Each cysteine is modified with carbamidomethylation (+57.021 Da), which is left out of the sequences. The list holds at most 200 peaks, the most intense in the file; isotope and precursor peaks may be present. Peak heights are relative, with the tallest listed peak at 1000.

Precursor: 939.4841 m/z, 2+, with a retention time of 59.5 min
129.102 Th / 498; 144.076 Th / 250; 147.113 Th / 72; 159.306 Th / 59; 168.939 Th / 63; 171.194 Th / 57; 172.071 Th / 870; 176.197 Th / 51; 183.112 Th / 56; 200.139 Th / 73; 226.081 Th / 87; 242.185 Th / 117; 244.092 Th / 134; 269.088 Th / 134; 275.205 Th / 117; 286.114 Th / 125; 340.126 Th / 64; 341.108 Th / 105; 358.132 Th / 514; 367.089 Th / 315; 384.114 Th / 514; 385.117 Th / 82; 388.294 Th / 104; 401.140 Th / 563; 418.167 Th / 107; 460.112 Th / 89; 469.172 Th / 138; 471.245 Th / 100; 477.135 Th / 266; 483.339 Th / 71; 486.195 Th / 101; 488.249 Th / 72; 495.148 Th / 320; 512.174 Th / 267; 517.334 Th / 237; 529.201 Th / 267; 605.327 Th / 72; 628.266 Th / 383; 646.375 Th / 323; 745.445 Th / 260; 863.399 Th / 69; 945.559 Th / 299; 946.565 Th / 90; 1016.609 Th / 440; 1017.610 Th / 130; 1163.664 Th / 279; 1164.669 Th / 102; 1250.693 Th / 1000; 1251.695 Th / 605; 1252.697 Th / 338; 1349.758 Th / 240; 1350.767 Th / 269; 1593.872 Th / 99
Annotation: y1-18 = 129.102 | a1 = 144.076 | y1 = 147.113 | b1 = 172.071 | int. LK = 242.185 | int. DQ = 244.092 | b2-17 = 269.088 | y2 = 275.205 | b2 = 286.114 | int. NDQ = 358.132 | b3-17 = 384.114 | b3-17 isotope = 385.117 | y3 = 388.294 | b3 = 401.140 | int. LVEE = 471.245 | b4-17 = 512.174 | y4 = 517.334 | b4 = 529.201 | b5 = 628.266 | y5 = 646.375 | y6 = 745.445 | y8 = 945.559 | y8 isotope = 946.565 | y9 = 1016.609 | y9 isotope = 1017.610 | y10 = 1163.664 | y10 isotope = 1164.669 | y11 = 1250.693 | y11 isotope = 1251.695 | y11 2nd isotope = 1252.697 | y12 = 1349.758 | y12 isotope = 1350.767
Top hit: (+43.01)-QNDQVSFASLVEELKK 99%
Calculated mass: 1876.9531 Da | Precursor mass error: +0.3 ppm | Intensity explained: 81% | Bond coverage: 14 of 15 | Source protein: Kinectin (KTN1, Q86UP2) | Location: 786-801 | Protein's organism: Homo sapiens | Measured neutral mass: 1876.954 Da | Stretches of unproven order: S9-L10

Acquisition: In terms of species, the sample is from Homo sapiens. Sample conditions: material: lung tissue; clinical group: lung squamous cell carcinoma tumor; method: label-free LC-MS/MS, Q Exactive, basic reversed-phase fractionation; fraction: bRPLC fraction 02. The protease here was trypsin. Fragment ions were generated by HCD.